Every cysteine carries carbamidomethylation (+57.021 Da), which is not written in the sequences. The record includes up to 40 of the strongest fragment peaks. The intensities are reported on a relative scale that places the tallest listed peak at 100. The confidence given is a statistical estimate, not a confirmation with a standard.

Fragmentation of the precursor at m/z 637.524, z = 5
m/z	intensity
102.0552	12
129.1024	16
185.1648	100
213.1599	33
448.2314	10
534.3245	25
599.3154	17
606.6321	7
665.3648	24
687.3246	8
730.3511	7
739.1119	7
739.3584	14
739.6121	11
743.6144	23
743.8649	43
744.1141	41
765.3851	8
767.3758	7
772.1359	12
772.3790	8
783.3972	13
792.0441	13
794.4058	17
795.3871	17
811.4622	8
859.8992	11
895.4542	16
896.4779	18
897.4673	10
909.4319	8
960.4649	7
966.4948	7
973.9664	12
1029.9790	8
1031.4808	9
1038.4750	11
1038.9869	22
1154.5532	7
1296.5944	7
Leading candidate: VLGGLGKDAPSLEEVEGHVADGSATEMGTTKK
Estimated probability: 0.90
Mods: none; Matched intensity: 54%; Bond coverage: 14 of 31; Protein match: Condensin complex subunit 2 (NCAPH, Q15003); Organism: Homo sapiens; Measured neutral mass: 3182.584 Da; Stretches of unproven order: V1-L2, G3-A9, P10-S11, G17-V19, A20-S23, G28-K32
Identified fragments: y5 = 534.3245, y6 = 665.3648, y7 = 794.4058, y8 = 895.4542, y8 2+ = 448.2314, y9 = 966.4948, y13 = 1296.5944, y16 2+ = 795.3871, y17 2+ = 859.8992, y18 2+ = 909.4319, y18 3+ = 606.6321, y19 2+ = 973.9664, y20 2+ = 1038.4750, y21 3+ = 730.3511, b2 = 213.1599, b9 = 811.4622, y1-H2O = 129.1024, y20-NH3 2+ = 1029.9790, a2 = 185.1648, Imm-E = 102.0552

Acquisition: Taxonomy: Homo sapiens. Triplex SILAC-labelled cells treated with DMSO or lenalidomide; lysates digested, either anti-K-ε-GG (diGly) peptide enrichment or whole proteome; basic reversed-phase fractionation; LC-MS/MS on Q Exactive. Sample details: extract: whole proteome; method: triplex SILAC (light/medium/heavy), basic reversed-phase fractionation, Q Exactive; silac mix: light lenalidomide 1 uM, medium lenalidomide 10 uM, heavy DMSO; fraction: 04. Peptides were generated by digestion with trypsin. Fragmentation | HCD.